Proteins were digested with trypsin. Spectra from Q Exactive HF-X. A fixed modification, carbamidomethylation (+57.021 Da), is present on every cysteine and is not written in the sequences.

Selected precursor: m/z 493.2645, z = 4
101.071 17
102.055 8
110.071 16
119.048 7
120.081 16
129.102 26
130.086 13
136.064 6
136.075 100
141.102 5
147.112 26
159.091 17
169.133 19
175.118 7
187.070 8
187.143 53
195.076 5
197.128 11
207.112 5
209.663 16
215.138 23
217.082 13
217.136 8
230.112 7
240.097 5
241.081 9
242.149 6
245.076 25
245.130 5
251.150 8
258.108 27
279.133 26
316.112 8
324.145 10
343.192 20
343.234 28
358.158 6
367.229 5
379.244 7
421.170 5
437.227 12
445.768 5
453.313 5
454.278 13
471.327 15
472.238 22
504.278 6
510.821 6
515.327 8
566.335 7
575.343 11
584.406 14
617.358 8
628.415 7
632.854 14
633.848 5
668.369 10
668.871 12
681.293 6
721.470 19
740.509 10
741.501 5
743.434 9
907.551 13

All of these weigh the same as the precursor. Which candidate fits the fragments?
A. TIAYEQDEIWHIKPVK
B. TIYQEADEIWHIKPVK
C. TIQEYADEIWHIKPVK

Answer: C
Matched b and y ions by option: 11 for A, 12 for B and 14 for C.

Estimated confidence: near certain
Fragment assignments:
mz,ion
101.071,Q immonium
102.055,E immonium
110.071,H immonium
129.102,y1-H2O
130.086,y1-NH3
136.075,Y immonium
147.112,y1
159.091,W immonium
187.070,AD internal
187.143,a2
197.128,b2-H2O
215.138,b2
217.082,DE-CO internal
230.112,QE-CO internal
240.097,QE-H2O internal
242.149,IQ internal
245.076,DE internal
251.150,HI internal
258.108,QE internal
316.112,ADE internal
324.145,WH internal
343.192,b3
343.234,y3
358.158,DEI internal
379.244,HIK internal
421.170,QEY internal
437.227,IWH internal
445.768,y7-NH3++
454.278,y7++
471.327,y4
472.238,b4
510.821,y8++
566.335,y9-H2O++
575.343,y9++
584.406,y5
632.854,y10++
668.369,y11++
668.871,y11++ M+1
721.470,y6
907.551,y7